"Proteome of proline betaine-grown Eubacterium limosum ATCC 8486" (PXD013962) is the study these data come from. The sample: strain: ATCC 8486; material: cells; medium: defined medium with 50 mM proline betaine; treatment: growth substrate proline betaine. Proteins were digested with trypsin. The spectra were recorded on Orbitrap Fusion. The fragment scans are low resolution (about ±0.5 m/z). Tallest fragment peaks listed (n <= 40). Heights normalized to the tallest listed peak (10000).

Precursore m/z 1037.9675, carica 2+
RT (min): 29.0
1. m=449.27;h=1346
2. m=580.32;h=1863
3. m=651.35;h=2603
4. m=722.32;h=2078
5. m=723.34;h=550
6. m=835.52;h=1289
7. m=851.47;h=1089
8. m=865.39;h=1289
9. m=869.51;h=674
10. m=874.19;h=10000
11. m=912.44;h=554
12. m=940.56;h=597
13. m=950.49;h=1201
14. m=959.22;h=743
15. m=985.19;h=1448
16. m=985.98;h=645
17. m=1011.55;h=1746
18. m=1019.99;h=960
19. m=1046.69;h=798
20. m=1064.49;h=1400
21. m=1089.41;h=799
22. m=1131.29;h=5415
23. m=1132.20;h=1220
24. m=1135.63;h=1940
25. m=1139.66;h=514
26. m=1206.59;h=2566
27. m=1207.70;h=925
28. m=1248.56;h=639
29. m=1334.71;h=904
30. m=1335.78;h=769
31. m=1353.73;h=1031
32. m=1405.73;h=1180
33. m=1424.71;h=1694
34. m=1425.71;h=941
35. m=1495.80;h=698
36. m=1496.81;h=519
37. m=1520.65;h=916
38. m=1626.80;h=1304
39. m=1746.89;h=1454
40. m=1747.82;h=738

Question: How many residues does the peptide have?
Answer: 20 amino acid residues.

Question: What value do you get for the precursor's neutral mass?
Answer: Mass (neutral) 2073.920 Da, computed as (m/z − 1.00728) × 2.

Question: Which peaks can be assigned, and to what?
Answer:
* 449.27 = y3
* 580.32 = y4
* 651.35 = y5
* 722.32 = y6
* 835.52 = y7
* 950.49 = y8
* 1064.49 = y9
* 1135.63 = y10
* 1206.59 = y11
* 1334.71 = y12
* 1405.73 = y13
* 1520.65 = y14
* 1746.89 = y16
* 874.19 = y16²⁺
* 959.22 = y18²⁺
* 869.51 = b9
* 940.56 = b10
* 1011.55 = b11
* 1353.73 = b14
* 1424.71 = b15
* 1495.80 = b16
* 1626.80 = b17
* 851.47 = b9-H2O
* 912.44 = a10
* 1207.70 = y11+i
* 1425.71 = b15+i
* 1496.81 = b16+i
* 1747.82 = y16+i

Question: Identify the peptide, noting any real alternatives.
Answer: ASGLPEDAQAANDLAAMC(cam)NR
How sure: confident, 99%

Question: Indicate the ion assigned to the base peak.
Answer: That's y16²⁺ at m/z 874.19, in other words the last 16 residues (PEDAQAANDLAAMCNR), charge 2+.

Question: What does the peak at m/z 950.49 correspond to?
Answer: The signal at m/z 950.49 is annotated y8: the last 8 residues (DLAAMCNR), charge 1+.

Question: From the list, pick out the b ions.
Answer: b9, b10, b11, b14, b15, b16 and b17.